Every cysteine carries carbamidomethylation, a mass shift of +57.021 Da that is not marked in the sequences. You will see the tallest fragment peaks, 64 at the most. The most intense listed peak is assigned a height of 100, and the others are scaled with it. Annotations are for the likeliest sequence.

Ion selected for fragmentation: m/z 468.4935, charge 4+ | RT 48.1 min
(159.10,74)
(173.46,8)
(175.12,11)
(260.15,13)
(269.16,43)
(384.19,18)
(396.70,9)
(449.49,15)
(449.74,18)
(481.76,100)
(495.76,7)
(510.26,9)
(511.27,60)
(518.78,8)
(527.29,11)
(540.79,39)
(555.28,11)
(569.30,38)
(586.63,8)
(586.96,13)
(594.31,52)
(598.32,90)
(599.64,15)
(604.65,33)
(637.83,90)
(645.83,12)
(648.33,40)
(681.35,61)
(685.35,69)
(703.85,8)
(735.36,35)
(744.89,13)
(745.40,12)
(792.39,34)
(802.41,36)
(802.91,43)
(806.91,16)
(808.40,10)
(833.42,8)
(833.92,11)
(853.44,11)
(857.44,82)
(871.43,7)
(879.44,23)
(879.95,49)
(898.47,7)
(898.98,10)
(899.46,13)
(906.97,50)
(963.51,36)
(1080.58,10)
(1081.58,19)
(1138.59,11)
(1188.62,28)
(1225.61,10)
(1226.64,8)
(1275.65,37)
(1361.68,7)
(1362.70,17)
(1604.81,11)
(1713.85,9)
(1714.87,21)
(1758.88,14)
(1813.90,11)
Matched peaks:
159.10 → z1
175.12 → y1
260.15 → z2
511.27 → z5
527.29 → y5
569.30 → c10^2
637.83 → c11^2
681.35 → c12^2
735.36 → z7
802.91 → z15^2
806.91 → c15^2
833.42 → z8+1
857.44 → c16^2
1361.68 → c12
1604.81 → z15
1713.85 → c16
Top hit: HLAQIMESIPHSPGPTR (confidence 0.80)
Observed mass: 1869.945 Da

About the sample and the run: Organism: Mus musculus. The sample: run type: fraction series; strain: C57BL/6; material: hippocampus; extract: synaptosome fraction; treatment: DSSO cross-linking; fraction: SCX fraction 17. The digestion used trypsin. Mass spectrometer LTQ Orbitrap Elite, fragmentation ETD.